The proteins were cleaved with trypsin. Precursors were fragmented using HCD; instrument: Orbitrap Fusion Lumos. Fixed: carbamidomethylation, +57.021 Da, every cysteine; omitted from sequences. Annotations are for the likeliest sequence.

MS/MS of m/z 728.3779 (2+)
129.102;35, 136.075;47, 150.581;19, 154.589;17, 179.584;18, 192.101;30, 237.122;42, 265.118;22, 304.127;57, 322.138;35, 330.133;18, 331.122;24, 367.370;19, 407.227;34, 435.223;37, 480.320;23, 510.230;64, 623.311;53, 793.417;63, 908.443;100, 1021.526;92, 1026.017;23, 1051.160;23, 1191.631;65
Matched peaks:
623.311 → y5
793.417 → y7
908.443 → y8
1021.526 → y9
1191.631 → y11
265.118 → b2
322.138 → b3
435.223 → b4
304.127 → b3-H2O
237.122 → a2
407.227 → a4
136.075 → Y immonium
Best match: YTGLIDGLVAYDR - very strong
Precursor error: +0.5 ppm
Bond coverage: 6 of 12
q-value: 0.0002
Precursor neutral mass: 1454.741 Da